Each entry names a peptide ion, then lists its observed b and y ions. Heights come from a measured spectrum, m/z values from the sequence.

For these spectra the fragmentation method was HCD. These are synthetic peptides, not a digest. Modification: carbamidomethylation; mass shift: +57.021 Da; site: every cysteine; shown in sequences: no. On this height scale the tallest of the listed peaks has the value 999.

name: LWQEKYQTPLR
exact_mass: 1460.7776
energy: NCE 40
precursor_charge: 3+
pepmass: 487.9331
m/e;Abund;Ion
175.119;999;y_1
193.132;87;y_3++
288.203;98;y_2
300.171;201;b_2
385.256;862;y_3
428.229;40;b_3
486.303;573;y_4
614.362;682;y_5
674.854;39;y_10++
777.425;923;y_6
905.520;359;y_7
1034.563;210;y_8

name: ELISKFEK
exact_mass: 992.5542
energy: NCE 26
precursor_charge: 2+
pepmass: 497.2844
m/e;Abund;Ion
147.113;250;y_1
243.134;505;b_2
276.155;52;y_2
319.679;50;y_5++
356.218;51;b_3
376.221;310;y_6++
423.224;227;y_3
424.232;44;b_7++
432.763;184;y_7++
443.250;23;b_4
551.319;157;y_4
571.345;10;b_5
638.351;999;y_5
751.435;899;y_6
847.456;112;b_7
864.519;32;y_7

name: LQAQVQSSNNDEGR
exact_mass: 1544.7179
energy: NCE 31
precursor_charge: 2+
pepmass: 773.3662
m/e;Abund;Ion
175.119;44;y_1
232.140;125;y_2
242.150;839;b_2
313.187;336;b_3
361.183;171;y_3
441.246;217;b_4
476.210;56;y_4
540.314;144;b_5
553.247;33;y_10++
652.795;51;y_12++
668.373;39;b_6
704.296;121;y_6
716.824;37;y_13++
791.328;270;y_7
878.360;757;y_8
1006.418;999;y_9
1105.487;679;y_10
1233.545;241;y_11
1304.583;695;y_12

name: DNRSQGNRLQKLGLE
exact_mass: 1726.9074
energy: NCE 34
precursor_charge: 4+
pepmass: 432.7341
m/e;Abund;Ion
148.060;999;y_1
193.593;62;b_3++
230.077;30;b_2
237.109;26;b_4++
261.145;143;y_2
318.166;22;y_3
344.205;14;y_6++
386.178;147;b_3
419.242;16;y_11+++
431.250;35;y_4
473.210;133;b_4
478.798;50;y_8++
500.286;283;y_13+++
527.625;27;b_14+++
535.819;181;y_9++
538.301;218;y_14+++
559.345;54;y_5
564.330;695;y_10++
585.292;34;b_10++
628.359;50;y_11++
649.340;39;b_11++
671.875;27;y_12++

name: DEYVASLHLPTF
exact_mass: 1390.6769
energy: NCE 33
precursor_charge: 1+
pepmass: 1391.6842
m/e;Abund;Ion
166.086;6;y_1
245.077;100;b_2
267.134;23;y_2
364.187;222;y_3
408.140;366;b_3
477.271;68;y_4
507.209;300;b_4
578.246;232;b_5
614.330;127;y_5
665.278;277;b_6
727.414;18;y_6
778.362;123;b_7
814.446;14;y_7
885.483;22;y_8
915.421;999;b_8
984.551;10;y_9
1028.505;443;b_9
1147.615;7;y_10
1226.605;11;b_11

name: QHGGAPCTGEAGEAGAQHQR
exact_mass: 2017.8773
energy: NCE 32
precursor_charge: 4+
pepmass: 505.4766
m/e;Abund;Ion
175.119;196;y_1
274.632;318;b_6++
303.178;225;y_2
348.680;163;y_6++
384.199;330;y_7++
440.236;342;y_3
448.720;161;y_8++
451.205;709;b_5
477.231;837;y_9++
512.750;914;y_10++
548.258;175;b_6
568.295;189;y_4
577.271;388;y_11++
605.782;999;y_12++
656.305;705;y_13++
696.354;573;y_6
708.288;171;b_7
767.391;377;y_7
953.455;196;y_9

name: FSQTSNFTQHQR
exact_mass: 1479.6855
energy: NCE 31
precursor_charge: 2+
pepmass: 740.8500
m/e;Abund;Ion
175.119;179;y_1
235.108;106;b_2
303.178;347;y_2
363.166;88;b_3
440.236;418;y_3
464.214;105;b_4
465.731;65;y_7++
509.247;131;y_8++
559.771;202;y_9++
568.295;290;y_4
623.800;178;y_10++
665.289;43;b_6
667.316;357;y_11++
669.343;612;y_5
816.411;476;y_6
930.454;589;y_7
1017.486;989;y_8
1118.534;999;y_9
1246.592;134;y_10
1333.624;56;y_11

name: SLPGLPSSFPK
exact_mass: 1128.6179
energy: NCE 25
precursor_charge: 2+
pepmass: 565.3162
m/e;Abund;Ion
147.113;1;y_1
201.123;41;b_2
244.166;10;y_2
298.176;2;b_3
331.679;1;y_6++
355.198;4;b_4
388.221;3;y_7++
391.234;1;y_3
465.258;999;y_9++
468.282;11;b_5
478.266;1;y_4
521.800;4;y_10++
565.298;9;y_5
662.351;104;y_6
775.435;8;y_7
832.456;23;y_8
886.467;1;b_9
929.509;107;y_9